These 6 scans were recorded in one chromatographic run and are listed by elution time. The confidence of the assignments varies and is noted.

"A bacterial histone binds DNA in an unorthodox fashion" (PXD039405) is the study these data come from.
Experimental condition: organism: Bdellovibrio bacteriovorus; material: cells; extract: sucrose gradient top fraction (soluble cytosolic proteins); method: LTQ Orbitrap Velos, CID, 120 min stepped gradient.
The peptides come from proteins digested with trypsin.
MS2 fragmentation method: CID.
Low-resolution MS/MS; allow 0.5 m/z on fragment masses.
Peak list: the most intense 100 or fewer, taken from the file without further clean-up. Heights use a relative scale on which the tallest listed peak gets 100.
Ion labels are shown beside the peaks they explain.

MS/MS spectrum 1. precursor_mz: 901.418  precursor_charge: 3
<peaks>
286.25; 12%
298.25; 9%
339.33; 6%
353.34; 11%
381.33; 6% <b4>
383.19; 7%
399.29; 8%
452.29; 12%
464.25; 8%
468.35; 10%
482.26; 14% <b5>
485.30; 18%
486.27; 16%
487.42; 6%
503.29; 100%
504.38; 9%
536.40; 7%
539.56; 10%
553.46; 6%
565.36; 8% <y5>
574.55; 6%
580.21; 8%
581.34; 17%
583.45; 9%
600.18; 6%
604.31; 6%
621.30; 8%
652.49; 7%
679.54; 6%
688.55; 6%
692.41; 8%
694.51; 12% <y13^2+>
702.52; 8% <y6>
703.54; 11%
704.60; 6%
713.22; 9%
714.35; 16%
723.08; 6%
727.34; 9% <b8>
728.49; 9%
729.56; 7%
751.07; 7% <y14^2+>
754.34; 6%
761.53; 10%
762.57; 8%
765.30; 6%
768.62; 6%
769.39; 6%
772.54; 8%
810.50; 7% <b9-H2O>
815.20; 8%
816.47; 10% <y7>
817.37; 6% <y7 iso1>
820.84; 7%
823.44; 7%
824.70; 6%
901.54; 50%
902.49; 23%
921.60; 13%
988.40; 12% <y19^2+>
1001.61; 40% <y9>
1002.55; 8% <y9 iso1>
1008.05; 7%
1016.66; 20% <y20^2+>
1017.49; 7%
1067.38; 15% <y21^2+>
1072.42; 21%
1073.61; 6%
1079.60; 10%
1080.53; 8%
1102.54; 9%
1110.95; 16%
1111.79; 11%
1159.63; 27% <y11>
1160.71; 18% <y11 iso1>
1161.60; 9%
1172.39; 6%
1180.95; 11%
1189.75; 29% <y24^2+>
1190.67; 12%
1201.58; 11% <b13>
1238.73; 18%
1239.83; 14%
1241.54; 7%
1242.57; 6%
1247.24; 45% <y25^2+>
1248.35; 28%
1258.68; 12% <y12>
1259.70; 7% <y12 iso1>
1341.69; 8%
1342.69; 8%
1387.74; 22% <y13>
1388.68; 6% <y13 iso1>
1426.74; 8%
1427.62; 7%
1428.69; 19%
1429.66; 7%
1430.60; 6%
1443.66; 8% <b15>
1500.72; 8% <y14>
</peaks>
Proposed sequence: AHDGTSTGTTNSAIEVSAGQNHTTSTR as its M+1 isotope - 80%; alternatively AHDGTSTGTTN(deam)SAIEVSAGQNHTTSTR - 20%
The 1 Da shift has two readings: isotope or deamidation.
Source protein: Putative YapH protein (yapH, Q6MNV0); Measured neutral mass: 2701.232 Da (M+1 peak)

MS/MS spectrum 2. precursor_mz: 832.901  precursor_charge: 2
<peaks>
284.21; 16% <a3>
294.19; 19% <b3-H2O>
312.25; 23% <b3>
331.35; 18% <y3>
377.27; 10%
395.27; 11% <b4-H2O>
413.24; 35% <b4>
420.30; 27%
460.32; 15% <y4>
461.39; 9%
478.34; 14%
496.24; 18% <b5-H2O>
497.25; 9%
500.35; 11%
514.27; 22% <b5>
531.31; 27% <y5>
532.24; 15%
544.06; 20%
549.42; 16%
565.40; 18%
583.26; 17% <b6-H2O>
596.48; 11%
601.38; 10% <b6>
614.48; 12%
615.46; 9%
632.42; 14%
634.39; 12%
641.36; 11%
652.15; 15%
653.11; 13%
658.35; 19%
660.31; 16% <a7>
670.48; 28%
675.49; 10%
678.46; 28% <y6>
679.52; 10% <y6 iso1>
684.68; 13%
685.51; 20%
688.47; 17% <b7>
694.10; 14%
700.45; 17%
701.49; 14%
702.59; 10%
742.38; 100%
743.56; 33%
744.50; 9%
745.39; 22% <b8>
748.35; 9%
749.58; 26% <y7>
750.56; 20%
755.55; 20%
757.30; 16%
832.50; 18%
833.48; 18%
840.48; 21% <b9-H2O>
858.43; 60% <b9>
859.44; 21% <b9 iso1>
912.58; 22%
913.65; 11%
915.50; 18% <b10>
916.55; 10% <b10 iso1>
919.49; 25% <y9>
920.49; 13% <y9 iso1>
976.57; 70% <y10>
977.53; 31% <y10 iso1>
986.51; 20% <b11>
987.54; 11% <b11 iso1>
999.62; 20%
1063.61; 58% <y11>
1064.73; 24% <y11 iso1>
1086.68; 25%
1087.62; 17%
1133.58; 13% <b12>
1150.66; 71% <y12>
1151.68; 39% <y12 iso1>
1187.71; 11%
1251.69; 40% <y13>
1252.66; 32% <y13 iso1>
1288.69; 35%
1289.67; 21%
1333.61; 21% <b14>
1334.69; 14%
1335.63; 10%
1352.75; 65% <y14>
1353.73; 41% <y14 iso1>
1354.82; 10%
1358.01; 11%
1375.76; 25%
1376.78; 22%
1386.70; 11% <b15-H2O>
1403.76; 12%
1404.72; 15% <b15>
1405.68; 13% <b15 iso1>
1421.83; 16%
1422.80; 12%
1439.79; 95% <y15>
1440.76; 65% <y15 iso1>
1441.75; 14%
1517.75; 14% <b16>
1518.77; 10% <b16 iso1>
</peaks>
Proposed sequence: SHSTTSSGLGAM(ox)AEALK as its M+1 isotope - 99%
Explained intensity: 57%; Source protein: 30S ribosomal protein S1 (B9G79_12765, A0A1Z3NA98); Measured neutral mass: 1663.787 Da (M+1 peak); Residues whose order the peaks leave open: S1-H2

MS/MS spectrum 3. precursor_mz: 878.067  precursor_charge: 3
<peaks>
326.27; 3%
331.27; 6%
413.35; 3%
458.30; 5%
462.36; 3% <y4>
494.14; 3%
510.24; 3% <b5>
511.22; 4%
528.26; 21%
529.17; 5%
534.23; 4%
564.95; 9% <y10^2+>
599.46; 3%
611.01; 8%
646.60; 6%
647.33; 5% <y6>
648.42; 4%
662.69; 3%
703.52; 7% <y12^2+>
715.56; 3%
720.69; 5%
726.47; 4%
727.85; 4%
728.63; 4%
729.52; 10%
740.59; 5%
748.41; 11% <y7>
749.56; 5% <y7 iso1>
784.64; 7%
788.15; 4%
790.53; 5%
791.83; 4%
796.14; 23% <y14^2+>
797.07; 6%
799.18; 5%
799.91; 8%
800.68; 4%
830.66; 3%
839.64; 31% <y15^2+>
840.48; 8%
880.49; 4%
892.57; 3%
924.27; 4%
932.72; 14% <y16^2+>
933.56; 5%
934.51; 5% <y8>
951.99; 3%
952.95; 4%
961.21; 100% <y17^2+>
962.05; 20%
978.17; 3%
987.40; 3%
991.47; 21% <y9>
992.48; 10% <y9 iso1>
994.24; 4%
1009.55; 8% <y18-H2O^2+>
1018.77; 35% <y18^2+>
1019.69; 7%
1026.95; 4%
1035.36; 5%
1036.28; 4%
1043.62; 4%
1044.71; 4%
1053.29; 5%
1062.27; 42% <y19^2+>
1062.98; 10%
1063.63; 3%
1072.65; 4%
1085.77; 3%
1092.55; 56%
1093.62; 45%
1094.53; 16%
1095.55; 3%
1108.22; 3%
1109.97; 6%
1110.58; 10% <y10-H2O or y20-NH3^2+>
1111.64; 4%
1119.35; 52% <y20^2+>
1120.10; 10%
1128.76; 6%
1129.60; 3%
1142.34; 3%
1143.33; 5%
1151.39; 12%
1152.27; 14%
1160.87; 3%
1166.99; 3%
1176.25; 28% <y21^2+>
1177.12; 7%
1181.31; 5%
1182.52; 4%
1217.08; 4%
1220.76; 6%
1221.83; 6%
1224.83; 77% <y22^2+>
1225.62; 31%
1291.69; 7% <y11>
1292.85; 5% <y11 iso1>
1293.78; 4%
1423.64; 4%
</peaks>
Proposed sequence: AIPNNSN(deam)GWSGQNYHGWTNATVDK - 75%; alternatively AIPNNSNGWSGQN(deam)YHGWTNATVDK - 15%
Localization is not certain.
Source protein: ABC transporter substrate-binding protein (B9G79_08215, A0A1Z3N7X4); Measured neutral mass: 2631.179 Da

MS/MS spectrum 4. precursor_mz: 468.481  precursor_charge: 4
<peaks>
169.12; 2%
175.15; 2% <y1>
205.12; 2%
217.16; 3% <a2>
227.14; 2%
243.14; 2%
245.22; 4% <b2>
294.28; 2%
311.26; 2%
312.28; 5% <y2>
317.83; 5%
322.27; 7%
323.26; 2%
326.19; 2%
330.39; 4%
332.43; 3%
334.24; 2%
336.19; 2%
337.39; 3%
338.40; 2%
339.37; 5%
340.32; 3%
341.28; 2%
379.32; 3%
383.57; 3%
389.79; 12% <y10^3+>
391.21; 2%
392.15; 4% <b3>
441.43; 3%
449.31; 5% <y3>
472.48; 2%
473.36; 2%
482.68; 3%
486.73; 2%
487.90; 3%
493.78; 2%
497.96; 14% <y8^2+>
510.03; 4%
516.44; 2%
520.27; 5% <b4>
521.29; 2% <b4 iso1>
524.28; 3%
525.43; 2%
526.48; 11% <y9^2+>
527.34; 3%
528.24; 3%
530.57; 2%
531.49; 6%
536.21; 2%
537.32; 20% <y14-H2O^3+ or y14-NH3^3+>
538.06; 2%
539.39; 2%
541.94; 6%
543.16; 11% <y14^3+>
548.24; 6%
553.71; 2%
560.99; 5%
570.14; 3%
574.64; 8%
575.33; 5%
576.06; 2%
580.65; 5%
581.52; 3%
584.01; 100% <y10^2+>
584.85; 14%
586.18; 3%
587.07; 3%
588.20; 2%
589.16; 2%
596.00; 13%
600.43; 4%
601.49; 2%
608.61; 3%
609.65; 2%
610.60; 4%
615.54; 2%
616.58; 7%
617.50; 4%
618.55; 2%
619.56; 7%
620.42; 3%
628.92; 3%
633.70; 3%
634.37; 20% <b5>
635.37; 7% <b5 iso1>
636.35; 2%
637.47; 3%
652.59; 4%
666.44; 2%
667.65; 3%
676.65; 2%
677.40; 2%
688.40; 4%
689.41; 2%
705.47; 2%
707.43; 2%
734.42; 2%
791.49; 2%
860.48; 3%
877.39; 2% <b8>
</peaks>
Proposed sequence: IMFQNAN(deam)GLGFEVHHR - 95%
Explained intensity: 46%; Source protein: UDP-N-acetylmuramate:L-alanyl-gamma-D-glutamyl-meso-diaminopimelate ligase (B9G79_09325, A0A1Z3N8F0); Measured neutral mass: 1869.895 Da; Residues whose order the peaks leave open: I1-M2, L9-V13

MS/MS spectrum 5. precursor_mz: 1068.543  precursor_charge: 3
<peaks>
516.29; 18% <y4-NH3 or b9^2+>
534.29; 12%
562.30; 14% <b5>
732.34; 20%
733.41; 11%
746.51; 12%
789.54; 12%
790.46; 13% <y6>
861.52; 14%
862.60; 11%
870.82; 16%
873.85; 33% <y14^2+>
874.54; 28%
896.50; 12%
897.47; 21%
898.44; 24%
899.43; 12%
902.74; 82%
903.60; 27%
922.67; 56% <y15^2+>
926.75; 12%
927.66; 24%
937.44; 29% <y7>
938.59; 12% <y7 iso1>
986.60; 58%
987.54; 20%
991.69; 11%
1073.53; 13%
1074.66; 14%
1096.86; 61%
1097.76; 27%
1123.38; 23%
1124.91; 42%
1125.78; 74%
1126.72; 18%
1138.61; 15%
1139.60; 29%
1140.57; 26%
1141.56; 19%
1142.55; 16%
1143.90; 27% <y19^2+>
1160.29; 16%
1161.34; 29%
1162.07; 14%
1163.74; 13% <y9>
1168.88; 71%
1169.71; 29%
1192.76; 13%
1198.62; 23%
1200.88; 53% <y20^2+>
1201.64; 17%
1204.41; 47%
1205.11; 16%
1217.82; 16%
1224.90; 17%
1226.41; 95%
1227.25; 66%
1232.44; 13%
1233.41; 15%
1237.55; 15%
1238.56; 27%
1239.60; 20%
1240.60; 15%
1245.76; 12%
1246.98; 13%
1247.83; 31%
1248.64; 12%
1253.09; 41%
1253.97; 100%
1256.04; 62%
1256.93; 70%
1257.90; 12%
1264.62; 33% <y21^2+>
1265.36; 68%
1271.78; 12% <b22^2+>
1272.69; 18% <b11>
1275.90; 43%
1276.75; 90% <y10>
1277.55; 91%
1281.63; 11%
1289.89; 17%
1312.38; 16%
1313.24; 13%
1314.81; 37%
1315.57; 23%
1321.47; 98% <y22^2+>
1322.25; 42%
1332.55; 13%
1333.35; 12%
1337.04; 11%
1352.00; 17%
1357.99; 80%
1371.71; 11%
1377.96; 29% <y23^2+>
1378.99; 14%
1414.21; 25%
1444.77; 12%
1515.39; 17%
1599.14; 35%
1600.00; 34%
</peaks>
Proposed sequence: IGDYLIQNNQLSPHAFDLILM(ox)EQMNIR as its M+1 isotope - 90%; alternatively IGDYLIQNNQLSPHAFDLILMEQM(ox)NIR as its M+1 isotope - 5%
Localization is not certain.
Explained intensity: 19%; Source protein: Response regulator (B9G79_07200, A0A1Z3N7B3); Measured neutral mass: 3202.607 Da (M+1 peak); Residues whose order the peaks leave open: I1-Y4, N9-L11, H14-D17, Q23-R27

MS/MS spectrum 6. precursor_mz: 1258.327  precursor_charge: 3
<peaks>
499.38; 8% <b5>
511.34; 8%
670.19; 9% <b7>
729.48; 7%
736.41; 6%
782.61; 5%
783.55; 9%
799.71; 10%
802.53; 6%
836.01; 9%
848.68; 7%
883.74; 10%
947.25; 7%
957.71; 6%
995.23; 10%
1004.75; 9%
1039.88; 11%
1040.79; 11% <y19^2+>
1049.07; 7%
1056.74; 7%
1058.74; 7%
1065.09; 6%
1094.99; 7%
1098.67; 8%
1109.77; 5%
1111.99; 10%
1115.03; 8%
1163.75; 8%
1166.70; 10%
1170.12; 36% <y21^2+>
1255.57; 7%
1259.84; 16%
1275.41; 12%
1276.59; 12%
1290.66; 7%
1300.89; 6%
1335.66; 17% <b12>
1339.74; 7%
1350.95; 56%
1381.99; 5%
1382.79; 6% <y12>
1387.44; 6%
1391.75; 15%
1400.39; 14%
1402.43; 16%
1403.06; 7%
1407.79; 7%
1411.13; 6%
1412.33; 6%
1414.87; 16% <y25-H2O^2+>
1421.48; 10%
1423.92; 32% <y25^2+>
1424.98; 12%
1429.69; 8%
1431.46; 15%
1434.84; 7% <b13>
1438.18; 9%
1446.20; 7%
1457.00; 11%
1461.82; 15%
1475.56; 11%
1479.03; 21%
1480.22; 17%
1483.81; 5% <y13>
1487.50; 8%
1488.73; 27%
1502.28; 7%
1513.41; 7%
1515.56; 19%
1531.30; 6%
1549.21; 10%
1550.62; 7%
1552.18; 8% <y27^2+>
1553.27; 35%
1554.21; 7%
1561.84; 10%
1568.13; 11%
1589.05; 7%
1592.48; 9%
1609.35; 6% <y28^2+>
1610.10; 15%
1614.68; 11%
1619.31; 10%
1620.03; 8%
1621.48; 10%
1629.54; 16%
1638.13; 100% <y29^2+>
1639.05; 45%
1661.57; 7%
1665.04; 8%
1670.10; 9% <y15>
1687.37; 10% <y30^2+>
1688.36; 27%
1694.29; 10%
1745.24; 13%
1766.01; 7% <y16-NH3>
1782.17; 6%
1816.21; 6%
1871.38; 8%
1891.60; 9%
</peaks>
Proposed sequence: ASQIVGNEQFFNVC(cam)VALLLDATETLETLLAN(deam)IHK - 65%
Measured neutral mass: 3771.959 Da